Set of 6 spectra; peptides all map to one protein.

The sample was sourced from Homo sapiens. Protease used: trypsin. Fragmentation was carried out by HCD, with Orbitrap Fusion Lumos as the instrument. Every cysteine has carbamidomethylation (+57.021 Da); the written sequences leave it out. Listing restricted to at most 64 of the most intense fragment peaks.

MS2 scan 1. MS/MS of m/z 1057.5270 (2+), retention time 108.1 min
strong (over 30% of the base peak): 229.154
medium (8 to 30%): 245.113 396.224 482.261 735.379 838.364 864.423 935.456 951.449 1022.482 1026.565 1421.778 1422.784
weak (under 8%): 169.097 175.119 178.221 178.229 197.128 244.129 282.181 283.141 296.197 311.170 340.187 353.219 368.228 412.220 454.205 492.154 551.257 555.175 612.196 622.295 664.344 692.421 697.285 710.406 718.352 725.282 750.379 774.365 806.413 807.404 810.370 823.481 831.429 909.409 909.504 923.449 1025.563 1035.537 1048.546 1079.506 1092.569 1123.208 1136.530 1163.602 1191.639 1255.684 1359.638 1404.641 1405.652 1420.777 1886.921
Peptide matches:
#1 M[+15.9949]EYDGILIAGGPGNPALAEPL | high, 99%
Fragment ions:
- 229.15: y2
- 710.41: y7
- 1035.54: y11
- 1092.57: y12
- 1163.60: y13
- 555.18: b4
- 612.20: b5
- 725.28: b6
- 838.36: b7
- 951.45: b8
- 1022.48: b9
- 1079.51: b10
- 1136.53: b11
- 1404.64: b14
- 340.19: y3-H2O
- 774.37: b7-CH4SO
- 697.29: a6
- 810.37: a7
- 923.45: a8
- 169.10: int. PA
- 282.18: int. PAL
- 283.14: int. NPA
- 353.22: int. PALA
- 396.22: int. NPAL
- 482.26: int. PALAE
- 1405.65: b14 13C

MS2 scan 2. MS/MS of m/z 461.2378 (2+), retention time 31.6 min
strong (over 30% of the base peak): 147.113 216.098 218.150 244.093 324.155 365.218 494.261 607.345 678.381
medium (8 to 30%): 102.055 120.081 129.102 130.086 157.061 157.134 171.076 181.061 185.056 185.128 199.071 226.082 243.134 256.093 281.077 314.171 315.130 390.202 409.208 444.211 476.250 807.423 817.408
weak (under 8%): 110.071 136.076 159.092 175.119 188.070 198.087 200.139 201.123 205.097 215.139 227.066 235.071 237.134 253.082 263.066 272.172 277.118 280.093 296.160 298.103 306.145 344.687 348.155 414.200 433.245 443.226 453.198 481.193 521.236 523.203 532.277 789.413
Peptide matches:
#1 NEALEFAK | high, 99%
Fragment ions:
- 147.11: y1
- 218.15: y2
- 365.22: y3
- 494.26: y4
- 607.35: y5
- 678.38: y6
- 807.42: y7
- 244.09: b2
- 315.13: b3
- 129.10: y1-H2O
- 130.09: y1-NH3
- 200.14: y2-H2O
- 201.12: y2-NH3
- 476.25: y4-H2O
- 789.41: y7-H2O
- 226.08: b2-H2O
- 227.07: b2-NH3
- 298.10: b3-NH3
- 216.10: a2
- 157.13: int. AL-CO
- 185.13: int. AL
- 215.14: int. LE-CO
- 243.13: int. LE
- 277.12: int. EF
- 296.16: int. EAL-H2O
- 314.17: int. EAL
- 348.16: int. EFA
- 390.20: int. LEF
- 102.06: E immonium
- 120.08: F immonium

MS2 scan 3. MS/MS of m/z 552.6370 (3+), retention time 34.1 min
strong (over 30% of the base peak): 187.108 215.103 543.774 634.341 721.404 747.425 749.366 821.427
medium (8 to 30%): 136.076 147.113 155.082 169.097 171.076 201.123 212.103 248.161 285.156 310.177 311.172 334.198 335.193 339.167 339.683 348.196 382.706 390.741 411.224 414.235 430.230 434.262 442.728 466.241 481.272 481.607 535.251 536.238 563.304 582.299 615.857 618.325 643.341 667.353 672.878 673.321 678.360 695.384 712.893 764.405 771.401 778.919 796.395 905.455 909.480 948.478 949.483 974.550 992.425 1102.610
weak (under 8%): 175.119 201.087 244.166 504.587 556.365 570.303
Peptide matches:
#1 VDPNKQNLIAEVSTK | high, 99%
Fragment ions:
- 147.11: y1
- 248.16: y2
- 335.19: y3
- 434.26: y4
- 563.30: y5
- 634.34: y6
- 747.43: y7
- 974.55: y9
- 1102.61: y10
- 615.86: y11 2+
- 672.88: y12 2+
- 721.40: y13 2+
- 481.27: y13 3+
- 778.92: y14 2+
- 215.10: b2
- 796.40: b7
- 909.48: b8
- 712.89: y13-NH3 2+
- 187.11: a2
- 582.30: int. PNKQN
- 695.38: int. PNKQNL
- 481.61: y13 3+ 13C

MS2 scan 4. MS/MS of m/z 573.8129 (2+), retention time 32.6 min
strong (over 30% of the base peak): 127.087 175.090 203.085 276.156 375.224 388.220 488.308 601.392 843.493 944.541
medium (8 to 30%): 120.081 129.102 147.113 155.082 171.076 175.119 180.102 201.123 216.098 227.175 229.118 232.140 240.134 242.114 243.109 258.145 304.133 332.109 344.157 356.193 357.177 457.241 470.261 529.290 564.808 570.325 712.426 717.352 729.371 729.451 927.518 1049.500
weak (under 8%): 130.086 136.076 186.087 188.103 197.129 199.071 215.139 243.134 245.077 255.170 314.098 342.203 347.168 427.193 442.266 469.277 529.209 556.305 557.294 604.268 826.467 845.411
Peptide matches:
#1 AMTNQILVEK | high, 99%
Fragment ions:
- 147.11: y1
- 276.16: y2
- 375.22: y3
- 488.31: y4
- 601.39: y5
- 729.45: y6
- 843.49: y7
- 944.54: y8
- 203.09: b2
- 304.13: b3
- 129.10: y1-H2O
- 130.09: y1-NH3
- 258.15: y2-H2O
- 712.43: y6-NH3
- 826.47: y7-NH3
- 927.52: y8-NH3
- 529.29: y9-H2O 2+
- 529.21: b5-NH3
- 175.09: a2
- 564.81: p-H2O 2+
- 188.10: int. TN-CO
- 201.12: int. VE-CO
- 216.10: int. TN
- 227.18: int. IL
- 229.12: int. VE
- 243.11: int. NQ
- 342.20: int. LVE
- 344.16: int. TNQ
- 356.19: int. NQI
- 457.24: int. TNQI
- 469.28: int. NQIL

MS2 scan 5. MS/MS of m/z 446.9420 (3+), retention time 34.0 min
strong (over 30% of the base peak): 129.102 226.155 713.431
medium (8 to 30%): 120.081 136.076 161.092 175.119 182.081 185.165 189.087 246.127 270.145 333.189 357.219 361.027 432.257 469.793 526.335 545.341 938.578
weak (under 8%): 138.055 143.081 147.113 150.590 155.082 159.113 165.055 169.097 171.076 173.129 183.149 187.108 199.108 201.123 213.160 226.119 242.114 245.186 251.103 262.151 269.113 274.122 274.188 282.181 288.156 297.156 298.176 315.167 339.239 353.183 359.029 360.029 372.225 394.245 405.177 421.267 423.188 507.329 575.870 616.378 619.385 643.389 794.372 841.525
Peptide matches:
#1 TSVLPKPALVASR | high, 99%
Fragment ions:
- 175.12: y1
- 262.15: y2
- 333.19: y3
- 432.26: y4
- 545.34: y5
- 616.38: y6
- 713.43: y7
- 357.22: y7 2+
- 841.53: y8
- 421.27: y8 2+
- 938.58: y9
- 469.79: y9 2+
- 526.34: y10 2+
- 575.87: y11 2+
- 619.39: y12 2+
- 189.09: b2
- 288.16: b3
- 171.08: b2-H2O
- 270.15: b3-H2O
- 161.09: a2
- 159.11: int. SV-CO
- 169.10: int. PA
- 185.17: int. VL-CO
- 187.11: int. SV
- 213.16: int. VL
- 226.16: int. PK
- 282.18: int. PAL
- 339.24: int. LPK
- 394.25: int. PKPA
- 507.33: int. PKPAL

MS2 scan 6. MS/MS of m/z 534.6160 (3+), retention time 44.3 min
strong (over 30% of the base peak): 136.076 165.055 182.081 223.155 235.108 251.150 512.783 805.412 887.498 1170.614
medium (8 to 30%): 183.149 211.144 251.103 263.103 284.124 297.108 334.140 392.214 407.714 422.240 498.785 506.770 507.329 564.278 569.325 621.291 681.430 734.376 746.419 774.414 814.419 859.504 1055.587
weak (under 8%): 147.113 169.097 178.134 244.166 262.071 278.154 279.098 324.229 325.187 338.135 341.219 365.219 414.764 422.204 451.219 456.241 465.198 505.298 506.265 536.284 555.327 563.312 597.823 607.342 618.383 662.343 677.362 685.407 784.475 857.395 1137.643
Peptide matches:
#1 HLPTLDHPIIPADY | high, 98%
Fragment ions:
- 182.08: y1
- 297.11: y2
- 465.20: y4
- 251.15: b2
- 677.36: b6
- 814.42: b7
- 407.71: b7 2+
- 456.24: b8 2+
- 512.78: b9 2+
- 1137.64: b10
- 569.33: b10 2+
- 279.10: y2-H2O
- 223.16: a2
- 169.10: int. PA
- 183.15: int. LP-CO
- 211.14: int. LP
- 284.12: int. PAD
- 324.23: int. PII
- 564.28: int. PTLDH
- 607.34: int. PIIPAD
- 136.08: Y immonium

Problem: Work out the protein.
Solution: Carbamoyl-phosphate synthase [ammonia], mitochondrial (CPS1, P31327).

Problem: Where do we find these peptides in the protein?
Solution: VDPNKQNLIAEVSTK (193-207), MEYDGILIAGGPGNPALAEPL (254-274), TSVLPKPALVASR (407-419), AMTNQILVEK (615-624), NEALEFAK (1113-1120), HLPTLDHPIIPADY (1292-1305).

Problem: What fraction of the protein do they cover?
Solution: Coverage = 81/1500 residues = 5%.